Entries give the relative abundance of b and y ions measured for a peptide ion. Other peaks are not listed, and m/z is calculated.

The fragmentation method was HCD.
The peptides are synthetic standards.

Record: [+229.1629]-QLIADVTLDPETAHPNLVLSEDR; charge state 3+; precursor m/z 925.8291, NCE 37
- 1596.868, 1 "b13"
- 1577.792, 7 "y14"
- 1525.831, 1 "b12"
- 1480.739, 2 "y13"
- 1351.696, 4 "y12"
- 1250.649, 6 "y11"
- 1198.688, 42 "b9"
- 1179.612, 13 "y10"
- 1083.661, 5 "b8"
- 1042.553, 100 "y9"
- 973.015, 1 "b16^2+"
- 970.577, 20 "b7"
- 945.500, 8 "y8"
- 869.529, 23 "b6"
- 867.467, 2 "b14^2+"
- 846.913, 1 "y15^2+"
- 831.457, 6 "y7"
- 789.400, 25 "y14^2+"
- 770.461, 60 "b5"
- 718.373, 8 "y6"
- 676.352, 4 "y12^2+"
- 655.434, 18 "b4"
- 625.828, 1 "y11^2+"
- 619.305, 11 "y5"
- 590.309, 9 "y10^2+"
- 584.397, 32 "b3"
- 521.780, 4 "y9^2+"
- 506.221, 8 "y4"
- 471.313, 36 "b2"
- 419.188, 2 "y3"
- 358.229, 30 "b1"
- 290.146, 18 "y2"
- 175.119, 31 "y1"

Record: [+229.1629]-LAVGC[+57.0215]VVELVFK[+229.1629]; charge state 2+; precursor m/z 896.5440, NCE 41
- 1279.728, 19 "y9"
- 1170.675, 23 "b9"
- 1057.591, 48 "b8"
- 963.608, 9 "y6"
- 928.549, 10 "b7"
- 864.539, 11 "y5"
- 829.480, 32 "b6"
- 735.497, 24 "y4"
- 730.412, 42 "b5"
- 622.413, 13 "y3"
- 570.381, 21 "b4"
- 523.344, 57 "y2"
- 513.360, 31 "b3"
- 414.291, 100 "b2"
- 376.276, 49 "y1"
- 343.254, 70 "b1"

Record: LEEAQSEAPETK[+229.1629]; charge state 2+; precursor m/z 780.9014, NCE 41
- 990.531, 18 "y7"
- 903.498, 8 "y6"
- 774.456, 34 "y5"
- 703.419, 100 "y4"
- 606.366, 11 "y3"
- 477.323, 39 "y2"
- 443.214, 4 "b4"
- 376.276, 28 "y1"
- 372.177, 18 "b3"
- 243.134, 49 "b2"

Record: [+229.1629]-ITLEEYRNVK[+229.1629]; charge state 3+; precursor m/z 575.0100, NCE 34
- 978.535, 2 "b6"
- 815.471, 27 "b5"
- 690.888, 16 "y9^2+"
- 686.429, 18 "b4"
- 674.377, 3 "b9^2+"
- 640.364, 3 "y8^2+"
- 624.843, 4 "b8^2+"
- 589.387, 16 "y3"
- 583.822, 2 "y7^2+"
- 567.821, 11 "b7^2+"
- 557.386, 8 "b3"
- 519.301, 20 "y6^2+"
- 475.344, 8 "y2"
- 454.779, 100 "y5^2+"
- 444.302, 6 "b2"
- 376.276, 19 "y1"
- 373.248, 2 "y4^2+"
- 343.254, 11 "b1"

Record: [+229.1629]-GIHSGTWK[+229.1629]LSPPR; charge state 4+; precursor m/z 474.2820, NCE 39
- 681.388, 2 "b5"
- 679.393, 28 "y10^2+"
- 635.877, 26 "y9^2+"
- 624.367, 3 "b4"
- 607.366, 13 "y8^2+"
- 574.003, 4 "b12^3+"
- 569.341, 22 "y5"
- 556.843, 19 "y7^2+"
- 537.335, 13 "b3"
- 463.803, 21 "y6^2+"
- 456.257, 18 "y4"
- 442.596, 8 "b8^3+"
- 400.276, 100 "b2"
- 391.722, 4 "b6^2+"
- 369.224, 25 "y3"
- 341.198, 9 "b5^2+"
- 312.687, 22 "b4^2+"
- 287.192, 32 "b1"
- 272.172, 6 "y2"
- 269.171, 28 "b3^2+"
- 185.116, 2 "y3^2+"
- 175.119, 21 "y1"

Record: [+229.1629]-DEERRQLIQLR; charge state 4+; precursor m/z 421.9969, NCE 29
- 603.282, 6 "b3"
- 529.346, 6 "y4"
- 474.240, 31 "b2"
- 466.595, 12 "b9^3+"
- 447.597, 38 "y10^3+"
- 416.262, 31 "y3"
- 404.583, 100 "y9^3+"
- 361.568, 31 "y8^3+"
- 345.197, 25 "b1"
- 175.119, 6 "y1"

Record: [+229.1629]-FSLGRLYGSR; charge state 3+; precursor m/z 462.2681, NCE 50
- 634.376, 19 "b4"
- 595.320, 24 "y5"
- 577.355, 19 "b3"
- 562.327, 1 "b8^2+"
- 504.783, 2 "y9^2+"
- 482.236, 43 "y4"
- 464.271, 100 "b2"
- 461.267, 1 "y8^2+"
- 404.725, 2 "y7^2+"
- 395.742, 14 "b5^2+"
- 377.239, 84 "b1"
- 319.172, 41 "y3"
- 262.151, 10 "y2"
- 175.119, 94 "y1"

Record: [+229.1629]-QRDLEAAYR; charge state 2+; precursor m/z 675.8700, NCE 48
- 942.521, 7 "b6"
- 871.484, 10 "b5"
- 722.383, 21 "y6"
- 629.357, 7 "b3"
- 609.299, 5 "y5"
- 514.330, 5 "b2"
- 480.257, 19 "y4"
- 471.764, 9 "b6^2+"
- 436.245, 19 "b5^2+"
- 409.219, 4 "y3"
- 358.229, 11 "b1"
- 338.182, 6 "y2"
- 175.119, 100 "y1"

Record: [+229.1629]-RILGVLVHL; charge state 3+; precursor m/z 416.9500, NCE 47
- 881.613, 6 "b6"
- 768.529, 43 "b5"
- 669.461, 72 "b4"
- 612.439, 10 "b3"
- 499.355, 6 "b2"
- 441.310, 6 "b6^2+"
- 386.271, 31 "b1"
- 384.768, 38 "b5^2+"
- 335.234, 100 "b4^2+"
- 306.723, 8 "b3^2+"
- 269.161, 28 "y2"
- 250.181, 7 "b2^2+"
- 193.639, 21 "b1^2+"
- 132.102, 6 "y1"

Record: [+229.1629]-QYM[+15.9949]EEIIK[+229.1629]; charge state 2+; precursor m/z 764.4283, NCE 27
- 1170.628, 12 "y7"
- 1152.581, 13 "b7"
- 1039.497, 10 "b6"
- 1007.564, 6 "y6"
- 926.413, 10 "b5"
- 860.529, 10 "y5"
- 797.370, 9 "b4"
- 731.486, 17 "y4"
- 668.328, 9 "b3"
- 602.444, 25 "y3"
- 585.818, 1 "y7^2+"
- 521.292, 30 "b2"
- 489.360, 38 "y2"
- 376.276, 100 "y1"
- 358.229, 86 "b1"

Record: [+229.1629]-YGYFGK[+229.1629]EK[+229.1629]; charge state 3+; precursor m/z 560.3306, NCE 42
- 1066.666, 10 "y5"
- 919.598, 14 "y4"
- 817.408, 14 "b5"
- 760.387, 28 "b4"
- 652.358, 14 "b7^2+"
- 643.879, 63 "y7^2+"
- 615.368, 15 "y6^2+"
- 613.318, 55 "b3"
- 587.837, 9 "b6^2+"
- 533.837, 37 "y5^2+"
- 505.318, 55 "y2"
- 460.302, 28 "y4^2+"
- 450.255, 64 "b2"
- 431.792, 3 "y3^2+"
- 393.234, 69 "b1"
- 376.276, 100 "y1"

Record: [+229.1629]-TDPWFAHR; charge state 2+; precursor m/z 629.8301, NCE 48
- 876.445, 4 "b5"
- 813.415, 31 "y6"
- 729.377, 14 "b4"
- 716.363, 3 "y5"
- 543.298, 14 "b3"
- 530.283, 5 "y4"
- 446.245, 100 "b2"
- 383.215, 7 "y3"
- 331.218, 23 "b1"
- 312.178, 10 "y2"
- 175.119, 88 "y1"

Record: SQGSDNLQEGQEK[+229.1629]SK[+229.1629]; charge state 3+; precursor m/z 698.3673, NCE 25
- 959.406, 4 "b9"
- 939.502, 100 "y13^2+"
- 910.991, 17 "y12^2+"
- 867.475, 18 "y11^2+"
- 830.364, 4 "b8"
- 815.897, 3 "b13^2+"
- 809.962, 19 "y10^2+"
- 752.940, 23 "y9^2+"
- 702.305, 7 "b7"
- 696.398, 63 "y8^2+"
- 632.369, 36 "y7^2+"
- 589.221, 3 "b6"
- 567.848, 42 "y6^2+"
- 539.337, 7 "y5^2+"
- 475.308, 7 "y4^2+"
- 475.178, 5 "b5"
- 463.308, 7 "y2"
- 410.786, 8 "y3^2+"
- 376.276, 4 "y1"
- 360.151, 3 "b4"
- 273.119, 5 "b3"
- 216.098, 28 "b2"